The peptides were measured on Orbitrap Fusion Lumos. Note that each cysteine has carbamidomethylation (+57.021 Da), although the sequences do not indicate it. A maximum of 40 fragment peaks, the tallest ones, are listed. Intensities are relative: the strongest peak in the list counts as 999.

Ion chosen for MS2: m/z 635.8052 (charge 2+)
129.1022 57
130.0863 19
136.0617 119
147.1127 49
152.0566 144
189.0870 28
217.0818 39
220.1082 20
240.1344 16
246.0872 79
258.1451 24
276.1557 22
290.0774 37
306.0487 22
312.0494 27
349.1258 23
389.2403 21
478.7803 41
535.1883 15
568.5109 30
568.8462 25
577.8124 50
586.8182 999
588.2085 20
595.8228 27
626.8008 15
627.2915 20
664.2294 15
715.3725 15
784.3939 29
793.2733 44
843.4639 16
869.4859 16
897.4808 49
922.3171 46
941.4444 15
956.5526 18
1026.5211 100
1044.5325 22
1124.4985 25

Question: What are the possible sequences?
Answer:
- SELTRQS(+79.97)LEK: 95%

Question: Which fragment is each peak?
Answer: 129.1022 [y1-18], 130.0863 [y1-17], 147.1127 [y1], 189.0870 [a2], 217.0818 [b2], 258.1451 [y2-18], 276.1557 [y2], 389.2403 [y3], 478.7803 [y8-98^2+], 586.8182 [precursor-98^2+], 626.8008 [precursor-18^2+], 627.2915 [precursor-17^2+], 715.3725 [b6], 784.3939 [b7-98], 843.4639 [y7-98], 897.4808 [b8-98], 941.4444 [y7], 956.5526 [y8-98], 1026.5211 [b9-98], 1124.4985 [b9]

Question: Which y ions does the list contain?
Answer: y1, y2, y3 and y7.

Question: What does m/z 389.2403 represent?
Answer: The identity of the m/z 389.2403 peak is y3: the last 3 residues (LEK), charge 1+.